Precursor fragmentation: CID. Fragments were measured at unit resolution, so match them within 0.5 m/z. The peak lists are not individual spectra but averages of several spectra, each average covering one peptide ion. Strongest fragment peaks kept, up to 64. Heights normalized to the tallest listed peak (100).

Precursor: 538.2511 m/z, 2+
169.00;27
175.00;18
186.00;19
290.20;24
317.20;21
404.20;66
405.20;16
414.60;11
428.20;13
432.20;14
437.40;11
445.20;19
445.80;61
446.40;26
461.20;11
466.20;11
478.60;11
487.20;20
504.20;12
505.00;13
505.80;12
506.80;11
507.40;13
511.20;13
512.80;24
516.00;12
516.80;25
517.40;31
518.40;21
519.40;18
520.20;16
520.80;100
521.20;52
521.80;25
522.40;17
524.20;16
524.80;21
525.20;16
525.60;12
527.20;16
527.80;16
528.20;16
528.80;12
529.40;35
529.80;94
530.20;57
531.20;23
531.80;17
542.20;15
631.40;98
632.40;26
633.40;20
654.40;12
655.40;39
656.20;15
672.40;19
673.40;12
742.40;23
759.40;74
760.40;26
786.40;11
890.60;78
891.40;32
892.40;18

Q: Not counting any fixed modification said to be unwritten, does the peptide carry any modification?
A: The answer is no.

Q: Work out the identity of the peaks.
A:
ion	m/z
y2	290.20
y3	404.20
y4	517.40
y5	631.40
y6	759.40
y7	890.60
y7 2+	445.80
b2	186.00
b3	317.20
b4	445.20
b6	672.40
b7	786.40
y6-NH3	742.40
b4-NH3	428.20
b6-H2O	654.40
p-H2O 2+	529.40
y3 13C	405.20
y5 13C	632.40
y6 13C	760.40
y7 13C	891.40

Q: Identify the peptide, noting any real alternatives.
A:
#1 GQMQNLNDR - almost certain, 99%